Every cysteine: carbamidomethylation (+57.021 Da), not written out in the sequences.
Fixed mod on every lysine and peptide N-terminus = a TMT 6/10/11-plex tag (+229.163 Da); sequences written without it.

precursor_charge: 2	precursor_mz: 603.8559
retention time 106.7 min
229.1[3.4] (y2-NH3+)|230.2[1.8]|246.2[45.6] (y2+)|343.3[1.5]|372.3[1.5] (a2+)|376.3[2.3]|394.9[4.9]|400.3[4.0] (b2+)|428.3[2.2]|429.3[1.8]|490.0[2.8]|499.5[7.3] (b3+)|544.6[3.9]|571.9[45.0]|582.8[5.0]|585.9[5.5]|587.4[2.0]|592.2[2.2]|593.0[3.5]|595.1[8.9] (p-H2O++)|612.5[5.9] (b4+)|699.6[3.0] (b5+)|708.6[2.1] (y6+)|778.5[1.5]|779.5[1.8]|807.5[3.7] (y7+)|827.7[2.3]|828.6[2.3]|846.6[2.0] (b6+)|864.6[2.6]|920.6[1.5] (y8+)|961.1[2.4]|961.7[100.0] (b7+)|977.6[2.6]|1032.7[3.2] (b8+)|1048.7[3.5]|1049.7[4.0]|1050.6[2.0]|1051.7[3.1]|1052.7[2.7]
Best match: GIVISFDAR - very strong
Monoisotopic mass: 1205.6971 Da | Matched intensity: 63% | Bond coverage: 8 of 8 | Organism: Homo sapiens | Precursor neutral mass: 1205.697 Da | Residues the ladder does not order: none

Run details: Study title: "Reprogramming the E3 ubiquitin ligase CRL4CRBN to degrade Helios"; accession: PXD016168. The biological material was derived from Homo sapiens. Sample conditions: run type: fraction series; strain: Jurkat; material: cells; health: T-cell acute lymphoblastic leukemia cell line; time: 4 hours; tmt channels: vehicle (DMSO) x3, ALV1 1 µM, ALV2 1 µM; fraction: 16. Proteins were digested with trypsin. MS2 spectra: CID, acquired on Orbitrap Fusion Lumos. Fragment m/z values are accurate only to about 0.5.